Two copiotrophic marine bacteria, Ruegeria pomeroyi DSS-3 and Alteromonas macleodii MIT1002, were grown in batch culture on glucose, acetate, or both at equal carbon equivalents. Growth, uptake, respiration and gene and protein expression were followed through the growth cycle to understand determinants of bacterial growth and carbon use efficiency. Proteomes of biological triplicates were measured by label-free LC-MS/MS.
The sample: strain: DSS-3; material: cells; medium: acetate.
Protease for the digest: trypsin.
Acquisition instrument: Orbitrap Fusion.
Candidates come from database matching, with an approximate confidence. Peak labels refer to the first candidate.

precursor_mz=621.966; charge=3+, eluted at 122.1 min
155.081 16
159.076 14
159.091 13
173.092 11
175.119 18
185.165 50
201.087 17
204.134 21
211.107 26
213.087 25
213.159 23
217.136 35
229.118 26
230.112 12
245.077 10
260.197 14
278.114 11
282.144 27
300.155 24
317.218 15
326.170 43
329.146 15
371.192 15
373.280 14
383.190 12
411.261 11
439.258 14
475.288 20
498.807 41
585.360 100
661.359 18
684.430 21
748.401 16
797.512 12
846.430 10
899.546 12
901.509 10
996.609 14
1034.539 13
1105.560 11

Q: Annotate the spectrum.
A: 204.13 = y_2 +GK, 317.22 = y_3 +L, 475.29 = y_5 +SA, 748.40 = y_7 +SW, 1105.56 = y_11, 229.12 = b_2 +(ac)-VS, 300.16 = b_3 +A, 371.19 = b_4 +A, 211.11 = b_2-H2O, 282.14 = b_3-H2O, 230.11 = int. SAA, 329.15 = int. AEQ, 159.09 = immonium W

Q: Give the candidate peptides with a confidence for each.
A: (ac)-VSAAEQMAANTSWSALGK, firm, 99%
Probable second peptide in the scan: LVGYDENYNLVPDLLK, charge 3, m/z 622.33; its peaks: 213.16 = b_2, 260.20 = y_2, 373.28 = y_3, 585.36 = y_5, 684.43 = y_6, 797.51 = y_7